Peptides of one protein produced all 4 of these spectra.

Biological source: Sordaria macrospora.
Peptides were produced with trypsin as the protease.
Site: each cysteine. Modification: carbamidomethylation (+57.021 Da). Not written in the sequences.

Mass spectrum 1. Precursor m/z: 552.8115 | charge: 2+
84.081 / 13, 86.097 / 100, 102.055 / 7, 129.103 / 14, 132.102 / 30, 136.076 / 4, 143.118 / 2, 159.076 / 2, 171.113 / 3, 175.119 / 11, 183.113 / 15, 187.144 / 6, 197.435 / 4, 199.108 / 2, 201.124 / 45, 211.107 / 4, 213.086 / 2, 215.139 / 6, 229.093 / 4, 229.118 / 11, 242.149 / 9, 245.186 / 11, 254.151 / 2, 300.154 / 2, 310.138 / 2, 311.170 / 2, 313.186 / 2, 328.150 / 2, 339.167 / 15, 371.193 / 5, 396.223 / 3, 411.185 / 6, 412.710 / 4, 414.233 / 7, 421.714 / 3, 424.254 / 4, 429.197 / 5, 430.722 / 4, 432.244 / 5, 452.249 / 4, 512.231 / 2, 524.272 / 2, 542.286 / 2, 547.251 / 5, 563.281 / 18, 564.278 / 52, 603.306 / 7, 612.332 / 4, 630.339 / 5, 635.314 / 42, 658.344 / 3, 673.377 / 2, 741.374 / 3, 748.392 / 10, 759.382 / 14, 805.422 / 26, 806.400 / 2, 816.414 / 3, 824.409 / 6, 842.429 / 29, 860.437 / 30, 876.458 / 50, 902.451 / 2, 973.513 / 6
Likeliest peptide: KTTTPTETLL
Chance of being right: 99%
Lower-ranked matches: -
Fragment ions: 84.081 -> Imm-K-NH3 | 86.097 -> Imm-L/I | 102.055 -> Imm-E | 132.102 -> y1+ | 245.186 -> y2+ | 300.154 -> int TTP | 310.138 -> int PTE-H2O | 313.186 -> b3-H2O+ | 328.150 -> int PTE | 371.193 -> b7-H2O++ | 414.233 -> b4-H2O+ | 421.714 -> b8-H2O++ | 429.197 -> int TPTE | 430.722 -> b8++ | 432.244 -> b4+ | 612.332 -> b6-H2O+ | 630.339 -> b6+ | 673.377 -> y6+ | 741.374 -> b7-H2O+ | 759.382 -> b7+ | 842.429 -> b8-H2O+ | 860.437 -> b8+ | 973.513 -> b9+

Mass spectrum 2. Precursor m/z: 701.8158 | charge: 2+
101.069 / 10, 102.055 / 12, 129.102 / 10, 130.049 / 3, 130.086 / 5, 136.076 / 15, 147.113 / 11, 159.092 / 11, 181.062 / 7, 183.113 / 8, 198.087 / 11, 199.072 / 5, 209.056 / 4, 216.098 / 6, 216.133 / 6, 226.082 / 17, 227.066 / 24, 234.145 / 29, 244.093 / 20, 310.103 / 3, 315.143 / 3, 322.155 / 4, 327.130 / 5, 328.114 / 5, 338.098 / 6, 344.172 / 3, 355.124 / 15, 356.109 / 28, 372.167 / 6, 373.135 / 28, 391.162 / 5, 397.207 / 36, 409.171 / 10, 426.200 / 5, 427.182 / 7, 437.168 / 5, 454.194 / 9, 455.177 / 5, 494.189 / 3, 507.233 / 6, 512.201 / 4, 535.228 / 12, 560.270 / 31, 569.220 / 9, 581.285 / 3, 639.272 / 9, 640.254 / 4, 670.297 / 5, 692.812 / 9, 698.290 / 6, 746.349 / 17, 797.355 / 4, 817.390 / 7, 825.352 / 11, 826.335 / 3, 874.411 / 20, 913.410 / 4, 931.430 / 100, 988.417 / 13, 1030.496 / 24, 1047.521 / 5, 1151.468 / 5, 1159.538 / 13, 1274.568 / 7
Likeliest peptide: QDEVGGAWYYSK
Chance of being right: 99%
Lower-ranked matches: -
Fragment ions: 101.069 -> a1+ | 102.055 -> Imm-E | 129.102 -> y1-H2O+ | 130.086 -> y1-NH3+ | 136.076 -> Imm-Y | 147.113 -> y1+ | 159.092 -> Imm-W | 216.098 -> a2+ | 216.133 -> y2-H2O+ | 226.082 -> b2-H2O+ | 227.066 -> b2-NH3+ | 234.145 -> y2+ | 244.093 -> b2+ | 315.143 -> int GAW | 355.124 -> b3-H2O+ | 356.109 -> b3-NH3+ | 372.167 -> int GGAW | 373.135 -> b3+ | 397.207 -> y3+ | 454.194 -> b4-H2O+ | 455.177 -> b4-NH3+ | 512.201 -> b5-NH3+ | 560.270 -> y4+ | 569.220 -> b6-NH3+ | 639.272 -> b7-H2O+ | 640.254 -> b7-NH3+ | 692.812 -> p-H2O++ | 746.349 -> y5+ | 817.390 -> y6+ | 825.352 -> b8-H2O+ | 826.335 -> b8-NH3+ | 874.411 -> y7+ | 913.410 -> y8-H2O+ | 931.430 -> y8+ | 988.417 -> b9-H2O+ | 1030.496 -> y9+ | 1151.468 -> b10-H2O+ | 1159.538 -> y10+ | 1274.568 -> y11+

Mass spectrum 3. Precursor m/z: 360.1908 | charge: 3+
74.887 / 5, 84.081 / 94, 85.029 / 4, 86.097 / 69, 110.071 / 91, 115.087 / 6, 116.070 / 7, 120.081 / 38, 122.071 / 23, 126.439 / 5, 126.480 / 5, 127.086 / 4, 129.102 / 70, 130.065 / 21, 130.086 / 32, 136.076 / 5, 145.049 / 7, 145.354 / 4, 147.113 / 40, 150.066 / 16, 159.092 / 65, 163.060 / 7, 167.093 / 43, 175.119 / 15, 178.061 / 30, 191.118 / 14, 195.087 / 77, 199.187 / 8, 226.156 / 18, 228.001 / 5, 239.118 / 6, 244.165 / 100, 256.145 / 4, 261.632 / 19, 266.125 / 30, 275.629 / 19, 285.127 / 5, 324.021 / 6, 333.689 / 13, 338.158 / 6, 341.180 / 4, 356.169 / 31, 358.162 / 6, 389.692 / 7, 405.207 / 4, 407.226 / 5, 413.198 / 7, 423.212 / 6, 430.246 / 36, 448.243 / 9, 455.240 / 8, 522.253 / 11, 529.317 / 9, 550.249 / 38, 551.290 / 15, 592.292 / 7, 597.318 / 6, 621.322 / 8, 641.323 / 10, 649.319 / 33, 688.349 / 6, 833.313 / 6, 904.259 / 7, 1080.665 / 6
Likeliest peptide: GHAFHVWPK
Chance of being right: 99%
Lower-ranked matches: -
Fragment ions: 84.081 -> Imm-K-NH3 | 110.071 -> Imm-H | 120.081 -> Imm-F | 129.102 -> y1-H2O+ | 130.086 -> y1-NH3+ | 147.113 -> y1+ | 159.092 -> Imm-W | 167.093 -> a2+ | 195.087 -> b2+ | 226.156 -> y2-H2O+ | 244.165 -> y2+ | 266.125 -> b3+ | 275.629 -> b5++ | 333.689 -> y5++ | 356.169 -> int HAF | 407.226 -> y6++ | 413.198 -> b4+ | 423.212 -> int HVW | 430.246 -> y3+ | 455.240 -> int AFHV | 522.253 -> a5+ | 529.317 -> y4+ | 550.249 -> b5+ | 621.322 -> a6+ | 649.319 -> b6+

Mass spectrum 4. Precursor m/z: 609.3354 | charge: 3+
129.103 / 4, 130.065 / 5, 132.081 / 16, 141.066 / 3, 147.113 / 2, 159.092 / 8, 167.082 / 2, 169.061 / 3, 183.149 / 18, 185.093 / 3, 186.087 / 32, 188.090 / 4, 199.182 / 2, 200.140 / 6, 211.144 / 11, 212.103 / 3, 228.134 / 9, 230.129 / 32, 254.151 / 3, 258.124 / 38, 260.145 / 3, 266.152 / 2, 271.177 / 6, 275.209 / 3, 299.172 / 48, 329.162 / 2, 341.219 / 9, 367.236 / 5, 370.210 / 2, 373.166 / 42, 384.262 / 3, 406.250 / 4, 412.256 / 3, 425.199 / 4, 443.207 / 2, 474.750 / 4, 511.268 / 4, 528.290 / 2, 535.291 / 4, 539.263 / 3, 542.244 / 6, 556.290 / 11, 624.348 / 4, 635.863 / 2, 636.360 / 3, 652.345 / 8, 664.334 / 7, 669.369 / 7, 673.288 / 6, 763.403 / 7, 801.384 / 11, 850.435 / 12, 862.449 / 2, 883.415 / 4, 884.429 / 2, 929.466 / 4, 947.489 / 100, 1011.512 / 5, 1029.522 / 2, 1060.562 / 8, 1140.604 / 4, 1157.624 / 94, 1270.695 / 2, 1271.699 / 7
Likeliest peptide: AWANLLPLPSVEEMKK
Chance of being right: 99%
Lower-ranked matches: -
Fragment ions: 129.103 -> y1-H2O+ | 147.113 -> y1+ | 159.092 -> Imm-W | 167.082 -> int PS-H2O | 183.149 -> int LP-CO | 185.093 -> int PS | 186.087 -> int AN | 200.140 -> int NL-CO | 211.144 -> int LP | 228.134 -> int NL | 230.129 -> a2+ | 258.124 -> b2+ | 260.145 -> int MK | 275.209 -> y2+ | 299.172 -> int ANL | 329.162 -> b3+ | 341.219 -> int NLL | 406.250 -> y3+ | 412.256 -> int ANLL | 425.199 -> b4-H2O+ | 443.207 -> b4+ | 528.290 -> a5+ | 535.291 -> y4+ | 539.263 -> b5-NH3+ | 542.244 -> int PSVEE | 556.290 -> b5+ | 635.863 -> y11++ | 652.345 -> b6-NH3+ | 664.334 -> y5+ | 669.369 -> b6+ | 673.288 -> int PSVEEM | 763.403 -> y6+ | 850.435 -> y7+ | 929.466 -> y8-H2O+ | 947.489 -> y8+ | 1060.562 -> y9+ | 1140.604 -> y10-NH3+ | 1157.624 -> y10+ | 1270.695 -> y11+

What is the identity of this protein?
Thiol-specific monooxygenase (SMACR_02604, A0A8S9A3D5).

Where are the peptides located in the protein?
QDEVGGAWYYSK (70-81), AWANLLPLPSVEEMKK (389-404), GHAFHVWPK (414-422), KTTTPTETLL (494-503).

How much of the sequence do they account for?
Residues covered: 47; residues in the protein: 503; coverage: 9%.